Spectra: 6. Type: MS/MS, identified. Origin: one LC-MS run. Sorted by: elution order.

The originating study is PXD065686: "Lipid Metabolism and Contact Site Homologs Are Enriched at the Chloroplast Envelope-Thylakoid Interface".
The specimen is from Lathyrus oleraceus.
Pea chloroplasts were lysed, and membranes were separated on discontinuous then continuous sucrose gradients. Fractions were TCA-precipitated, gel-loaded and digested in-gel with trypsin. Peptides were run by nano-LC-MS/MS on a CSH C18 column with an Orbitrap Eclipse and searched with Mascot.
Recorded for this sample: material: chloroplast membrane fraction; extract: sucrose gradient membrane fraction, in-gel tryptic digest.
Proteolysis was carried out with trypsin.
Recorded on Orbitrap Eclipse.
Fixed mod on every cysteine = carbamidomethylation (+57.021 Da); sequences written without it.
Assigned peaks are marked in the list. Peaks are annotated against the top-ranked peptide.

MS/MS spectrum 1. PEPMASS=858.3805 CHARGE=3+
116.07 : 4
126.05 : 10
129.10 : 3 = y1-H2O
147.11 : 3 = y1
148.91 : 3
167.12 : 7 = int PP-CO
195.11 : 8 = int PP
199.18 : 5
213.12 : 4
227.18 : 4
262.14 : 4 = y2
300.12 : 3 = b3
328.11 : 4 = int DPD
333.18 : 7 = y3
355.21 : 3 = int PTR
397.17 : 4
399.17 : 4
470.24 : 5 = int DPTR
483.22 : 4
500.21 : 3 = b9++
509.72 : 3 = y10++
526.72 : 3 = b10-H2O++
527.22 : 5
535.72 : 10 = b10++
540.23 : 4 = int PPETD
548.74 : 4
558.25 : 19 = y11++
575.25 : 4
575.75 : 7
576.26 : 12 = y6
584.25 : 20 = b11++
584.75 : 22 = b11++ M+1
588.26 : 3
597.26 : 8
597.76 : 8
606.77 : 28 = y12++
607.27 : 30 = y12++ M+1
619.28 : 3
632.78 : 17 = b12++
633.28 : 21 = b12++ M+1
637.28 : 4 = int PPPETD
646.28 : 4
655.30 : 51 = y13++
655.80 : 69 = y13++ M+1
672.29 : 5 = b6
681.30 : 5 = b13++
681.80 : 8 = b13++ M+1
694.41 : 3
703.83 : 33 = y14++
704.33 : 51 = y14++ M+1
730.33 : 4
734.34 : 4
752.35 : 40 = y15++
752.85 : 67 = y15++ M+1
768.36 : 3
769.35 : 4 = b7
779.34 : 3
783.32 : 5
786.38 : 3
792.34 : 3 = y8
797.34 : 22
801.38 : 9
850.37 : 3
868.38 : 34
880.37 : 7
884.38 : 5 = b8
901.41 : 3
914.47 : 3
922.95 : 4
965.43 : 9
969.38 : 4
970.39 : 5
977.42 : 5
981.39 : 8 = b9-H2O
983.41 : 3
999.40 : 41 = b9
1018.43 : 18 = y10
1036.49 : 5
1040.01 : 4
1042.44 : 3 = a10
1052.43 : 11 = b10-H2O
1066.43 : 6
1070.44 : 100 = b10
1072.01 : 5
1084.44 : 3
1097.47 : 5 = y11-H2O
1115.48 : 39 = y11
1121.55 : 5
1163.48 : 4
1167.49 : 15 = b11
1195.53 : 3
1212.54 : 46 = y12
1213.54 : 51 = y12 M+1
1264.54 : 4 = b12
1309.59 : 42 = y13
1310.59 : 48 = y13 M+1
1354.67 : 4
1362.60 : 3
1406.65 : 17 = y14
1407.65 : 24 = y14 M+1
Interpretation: SDPTRDPDDAPPPPPPETDAGDADK, firm

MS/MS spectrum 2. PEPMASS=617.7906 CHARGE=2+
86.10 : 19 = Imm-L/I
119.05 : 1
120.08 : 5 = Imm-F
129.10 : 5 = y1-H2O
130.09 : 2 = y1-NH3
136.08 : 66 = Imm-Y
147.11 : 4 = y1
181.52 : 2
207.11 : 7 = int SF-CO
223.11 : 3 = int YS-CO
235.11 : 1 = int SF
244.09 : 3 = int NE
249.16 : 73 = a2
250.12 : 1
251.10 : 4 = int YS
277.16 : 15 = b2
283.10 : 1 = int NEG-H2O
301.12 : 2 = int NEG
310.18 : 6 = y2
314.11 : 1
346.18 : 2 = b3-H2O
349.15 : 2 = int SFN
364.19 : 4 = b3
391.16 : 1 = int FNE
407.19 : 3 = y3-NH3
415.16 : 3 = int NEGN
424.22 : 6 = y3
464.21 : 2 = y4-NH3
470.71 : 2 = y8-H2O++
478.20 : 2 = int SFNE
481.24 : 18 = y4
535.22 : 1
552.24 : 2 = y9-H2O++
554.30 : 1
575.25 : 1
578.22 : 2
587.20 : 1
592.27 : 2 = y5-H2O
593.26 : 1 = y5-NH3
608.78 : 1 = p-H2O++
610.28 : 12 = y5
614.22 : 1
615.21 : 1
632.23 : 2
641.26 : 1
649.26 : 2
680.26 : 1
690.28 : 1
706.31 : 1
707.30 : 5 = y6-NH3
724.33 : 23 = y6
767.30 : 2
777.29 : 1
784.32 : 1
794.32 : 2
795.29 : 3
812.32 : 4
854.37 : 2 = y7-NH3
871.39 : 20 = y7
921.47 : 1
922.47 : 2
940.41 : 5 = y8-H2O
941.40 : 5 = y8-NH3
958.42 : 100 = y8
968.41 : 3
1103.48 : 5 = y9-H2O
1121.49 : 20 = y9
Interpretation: IYSFNEGNYK, firm

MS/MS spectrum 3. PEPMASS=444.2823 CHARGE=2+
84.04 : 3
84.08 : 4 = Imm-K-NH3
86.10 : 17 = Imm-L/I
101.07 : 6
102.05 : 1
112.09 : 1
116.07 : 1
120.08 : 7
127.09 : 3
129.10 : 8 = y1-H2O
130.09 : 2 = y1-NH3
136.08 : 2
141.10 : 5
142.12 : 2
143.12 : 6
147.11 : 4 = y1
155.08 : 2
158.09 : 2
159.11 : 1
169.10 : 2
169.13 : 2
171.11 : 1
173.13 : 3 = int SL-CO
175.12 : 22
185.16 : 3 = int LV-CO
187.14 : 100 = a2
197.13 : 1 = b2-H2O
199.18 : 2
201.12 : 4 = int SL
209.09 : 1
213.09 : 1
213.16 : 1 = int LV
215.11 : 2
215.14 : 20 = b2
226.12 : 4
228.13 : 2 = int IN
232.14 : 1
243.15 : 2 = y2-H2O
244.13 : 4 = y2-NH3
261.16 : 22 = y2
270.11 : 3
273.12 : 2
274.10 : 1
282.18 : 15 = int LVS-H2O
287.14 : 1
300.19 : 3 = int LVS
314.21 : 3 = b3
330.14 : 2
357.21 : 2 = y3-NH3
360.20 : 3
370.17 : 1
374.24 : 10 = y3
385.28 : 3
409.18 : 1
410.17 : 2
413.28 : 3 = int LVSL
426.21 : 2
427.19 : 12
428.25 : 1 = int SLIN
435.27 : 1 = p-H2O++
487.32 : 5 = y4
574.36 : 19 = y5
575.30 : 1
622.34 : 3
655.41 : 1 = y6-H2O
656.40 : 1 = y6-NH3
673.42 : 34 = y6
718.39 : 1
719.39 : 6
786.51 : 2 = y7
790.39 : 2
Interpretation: TLVSLINK, firm

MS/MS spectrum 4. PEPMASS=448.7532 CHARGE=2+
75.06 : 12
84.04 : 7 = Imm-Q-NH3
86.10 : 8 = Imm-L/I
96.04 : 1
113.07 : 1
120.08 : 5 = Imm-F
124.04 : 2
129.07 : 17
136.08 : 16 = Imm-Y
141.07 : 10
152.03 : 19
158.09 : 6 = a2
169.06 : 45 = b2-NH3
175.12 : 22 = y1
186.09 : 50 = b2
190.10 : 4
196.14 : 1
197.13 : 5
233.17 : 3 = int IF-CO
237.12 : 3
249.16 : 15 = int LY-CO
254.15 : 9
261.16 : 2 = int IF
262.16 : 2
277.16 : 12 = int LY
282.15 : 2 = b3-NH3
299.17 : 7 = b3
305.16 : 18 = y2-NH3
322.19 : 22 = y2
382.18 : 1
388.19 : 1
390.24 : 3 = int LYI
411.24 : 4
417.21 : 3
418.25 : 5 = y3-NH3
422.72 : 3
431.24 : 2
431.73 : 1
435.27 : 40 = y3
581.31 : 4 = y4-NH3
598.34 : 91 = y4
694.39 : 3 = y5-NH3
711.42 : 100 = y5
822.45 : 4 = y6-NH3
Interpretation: GQLYIFR, firm

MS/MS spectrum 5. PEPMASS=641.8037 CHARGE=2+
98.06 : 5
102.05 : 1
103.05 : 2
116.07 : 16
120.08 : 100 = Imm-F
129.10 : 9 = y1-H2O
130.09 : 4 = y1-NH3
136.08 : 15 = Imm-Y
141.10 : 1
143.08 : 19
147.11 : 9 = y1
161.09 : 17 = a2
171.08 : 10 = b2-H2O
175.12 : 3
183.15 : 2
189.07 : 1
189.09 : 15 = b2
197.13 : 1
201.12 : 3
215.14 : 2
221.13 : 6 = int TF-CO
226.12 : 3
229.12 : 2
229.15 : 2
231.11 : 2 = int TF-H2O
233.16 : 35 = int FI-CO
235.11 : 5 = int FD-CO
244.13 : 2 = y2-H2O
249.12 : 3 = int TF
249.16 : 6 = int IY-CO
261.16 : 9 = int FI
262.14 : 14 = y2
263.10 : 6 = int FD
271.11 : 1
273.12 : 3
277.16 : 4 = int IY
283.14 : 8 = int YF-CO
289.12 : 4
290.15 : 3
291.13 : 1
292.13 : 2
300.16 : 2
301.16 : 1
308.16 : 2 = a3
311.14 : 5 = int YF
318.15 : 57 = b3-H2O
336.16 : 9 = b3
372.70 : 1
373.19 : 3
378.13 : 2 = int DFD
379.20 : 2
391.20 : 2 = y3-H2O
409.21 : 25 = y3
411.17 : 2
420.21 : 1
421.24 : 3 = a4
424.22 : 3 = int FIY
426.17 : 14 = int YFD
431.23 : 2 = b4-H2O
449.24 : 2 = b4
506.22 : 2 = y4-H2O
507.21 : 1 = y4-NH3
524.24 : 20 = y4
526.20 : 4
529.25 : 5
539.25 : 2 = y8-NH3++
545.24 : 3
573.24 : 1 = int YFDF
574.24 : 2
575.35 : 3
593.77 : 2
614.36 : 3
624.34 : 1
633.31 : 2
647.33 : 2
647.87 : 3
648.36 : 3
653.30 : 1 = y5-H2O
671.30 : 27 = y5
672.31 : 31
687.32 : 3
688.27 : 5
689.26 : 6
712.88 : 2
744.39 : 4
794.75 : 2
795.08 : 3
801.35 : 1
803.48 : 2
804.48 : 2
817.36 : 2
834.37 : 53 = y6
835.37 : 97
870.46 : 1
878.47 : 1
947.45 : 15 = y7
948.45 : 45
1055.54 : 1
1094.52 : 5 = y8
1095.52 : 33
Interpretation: STFIYFDFDK, firm

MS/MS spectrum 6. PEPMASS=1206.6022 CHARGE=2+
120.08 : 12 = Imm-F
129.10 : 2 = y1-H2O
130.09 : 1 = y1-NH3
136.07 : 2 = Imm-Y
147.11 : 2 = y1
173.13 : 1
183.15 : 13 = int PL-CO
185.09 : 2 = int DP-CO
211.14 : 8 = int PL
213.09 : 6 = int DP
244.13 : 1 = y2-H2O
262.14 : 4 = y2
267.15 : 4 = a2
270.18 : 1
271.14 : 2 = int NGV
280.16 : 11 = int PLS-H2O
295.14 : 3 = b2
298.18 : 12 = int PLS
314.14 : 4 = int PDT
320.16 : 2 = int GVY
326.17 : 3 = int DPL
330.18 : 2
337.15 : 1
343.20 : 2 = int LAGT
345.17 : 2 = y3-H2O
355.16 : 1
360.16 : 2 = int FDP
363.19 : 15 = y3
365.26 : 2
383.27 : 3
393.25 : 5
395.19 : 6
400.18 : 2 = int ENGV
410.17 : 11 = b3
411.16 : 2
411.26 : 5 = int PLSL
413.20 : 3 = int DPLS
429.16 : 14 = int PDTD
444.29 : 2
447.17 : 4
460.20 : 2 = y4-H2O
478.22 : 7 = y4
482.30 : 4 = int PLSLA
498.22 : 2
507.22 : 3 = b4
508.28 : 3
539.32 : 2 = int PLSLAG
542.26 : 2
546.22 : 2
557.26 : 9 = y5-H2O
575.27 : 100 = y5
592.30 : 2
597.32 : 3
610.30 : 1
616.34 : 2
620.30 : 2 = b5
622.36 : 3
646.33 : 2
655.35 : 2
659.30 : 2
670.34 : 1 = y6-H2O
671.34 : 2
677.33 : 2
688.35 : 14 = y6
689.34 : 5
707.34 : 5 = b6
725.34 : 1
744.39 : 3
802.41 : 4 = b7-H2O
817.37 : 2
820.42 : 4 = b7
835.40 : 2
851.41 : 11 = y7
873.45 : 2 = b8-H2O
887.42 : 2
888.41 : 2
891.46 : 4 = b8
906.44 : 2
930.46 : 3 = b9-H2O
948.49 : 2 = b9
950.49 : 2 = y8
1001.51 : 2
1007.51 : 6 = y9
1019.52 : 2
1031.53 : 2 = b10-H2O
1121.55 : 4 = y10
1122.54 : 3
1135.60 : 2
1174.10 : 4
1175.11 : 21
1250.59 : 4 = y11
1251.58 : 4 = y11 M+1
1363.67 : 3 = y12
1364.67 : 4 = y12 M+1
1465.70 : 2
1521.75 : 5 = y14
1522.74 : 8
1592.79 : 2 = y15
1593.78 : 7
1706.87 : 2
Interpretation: FFDPLSLAGTIENGVYIPDTDK, firm